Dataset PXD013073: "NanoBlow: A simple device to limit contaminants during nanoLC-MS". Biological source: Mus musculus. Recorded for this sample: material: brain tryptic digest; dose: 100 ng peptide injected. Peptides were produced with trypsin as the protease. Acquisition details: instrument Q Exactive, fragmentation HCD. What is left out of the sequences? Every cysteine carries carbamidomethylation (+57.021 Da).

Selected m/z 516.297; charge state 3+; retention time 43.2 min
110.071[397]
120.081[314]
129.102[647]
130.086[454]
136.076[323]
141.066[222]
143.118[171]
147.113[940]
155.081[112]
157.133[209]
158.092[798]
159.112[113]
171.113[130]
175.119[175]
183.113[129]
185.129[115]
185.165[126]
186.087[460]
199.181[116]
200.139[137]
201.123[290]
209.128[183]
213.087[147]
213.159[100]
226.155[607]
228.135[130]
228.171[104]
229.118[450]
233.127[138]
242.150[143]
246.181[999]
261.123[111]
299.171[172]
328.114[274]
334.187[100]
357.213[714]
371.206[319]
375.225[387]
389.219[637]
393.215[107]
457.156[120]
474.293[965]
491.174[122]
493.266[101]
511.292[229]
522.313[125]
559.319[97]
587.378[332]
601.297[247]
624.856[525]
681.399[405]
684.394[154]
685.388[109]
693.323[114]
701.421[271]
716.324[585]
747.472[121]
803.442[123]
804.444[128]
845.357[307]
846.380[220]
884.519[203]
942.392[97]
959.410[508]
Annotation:
110.07 immonium H
129.10 y1-H2O
130.09 y1-NH3
147.11 y1
158.09 a2
186.09 b2
228.14 GAV internal
228.17 y2-H2O
242.15 ALG internal
246.18 y2
299.17 b3
511.29 y9++
624.86 y12++
681.40 y13++
884.52 y8
Best candidate: NALGAVHHTISVTVK
Certainty: 99%
Other contenders: -
Modified residues: none; Elemental formula: C68H115N21O20; Intensity explained: 36%; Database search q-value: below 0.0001; From protein: Neuronal cell adhesion molecule (Nrcam, Q810U4); Location: 338-352; Organism: Mus musculus; Measured neutral mass: 1545.869 Da
Looks chimeric with: KPYPDDENLVEVK, charge 3, m/z 515.93; its peaks: b2 226.16, y3 375.23, b3 389.22, y4 474.29, y5 587.38, b5 601.30, y6 701.42, b6 716.32, b8 959.41